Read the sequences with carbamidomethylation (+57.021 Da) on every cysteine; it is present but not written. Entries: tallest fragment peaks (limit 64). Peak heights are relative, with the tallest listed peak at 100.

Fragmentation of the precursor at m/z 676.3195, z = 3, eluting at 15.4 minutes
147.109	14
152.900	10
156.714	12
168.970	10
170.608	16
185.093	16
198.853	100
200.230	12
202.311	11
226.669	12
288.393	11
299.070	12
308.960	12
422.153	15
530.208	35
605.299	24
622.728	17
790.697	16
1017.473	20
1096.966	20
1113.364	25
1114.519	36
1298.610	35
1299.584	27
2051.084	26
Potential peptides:
1) AKPSETDPSPSTSHSTNQR	0.60
Labelled peaks: [(1114.519, "y10"), (530.208, "internal-PSETD"), (1298.610, "y12"), (605.299, "y5"), (1017.473, "y9")]

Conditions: The sample is from Schistosoma mansoni. Sample conditions: material: esophageal fragment; time: adult, 45 days after mouse infection. Digestion of the proteins employed trypsin.